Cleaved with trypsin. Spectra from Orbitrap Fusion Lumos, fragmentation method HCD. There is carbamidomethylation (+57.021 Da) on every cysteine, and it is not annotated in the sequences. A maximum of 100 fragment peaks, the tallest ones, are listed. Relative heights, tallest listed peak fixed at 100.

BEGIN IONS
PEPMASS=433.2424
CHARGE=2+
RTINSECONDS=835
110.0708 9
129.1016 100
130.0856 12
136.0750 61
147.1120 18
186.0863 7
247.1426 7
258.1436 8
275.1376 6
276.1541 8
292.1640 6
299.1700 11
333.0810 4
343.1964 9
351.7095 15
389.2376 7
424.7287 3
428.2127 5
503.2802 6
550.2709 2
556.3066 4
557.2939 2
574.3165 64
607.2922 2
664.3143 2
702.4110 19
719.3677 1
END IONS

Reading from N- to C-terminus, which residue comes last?
Lysine (K).

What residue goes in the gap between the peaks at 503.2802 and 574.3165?
The residue matching the gap of 71.0363 is alanine (A), residue mass 71.0371.

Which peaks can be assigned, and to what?
129.1016: y1-18, 574.3165: y5, 136.0750: immonium Y, 702.4110: y6, 147.1120: y1, 351.7095: y6^2, 130.0856: y1-17, 299.1700: internal ANL, 343.1964: y6-17^2, 258.1436: y2-18, 276.1541: y2, 186.0863: internal AN, 389.2376: y3, 275.1376: b2-17, 503.2802: y4, 292.1640: b2, 428.2127: internal ANLE, 556.3066: y5-18, 424.7287: parent-17^2, 557.2939: y5-17, 719.3677: b6

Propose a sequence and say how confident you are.
YKANLEK 99%

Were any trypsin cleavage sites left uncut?
missed=1; after K2.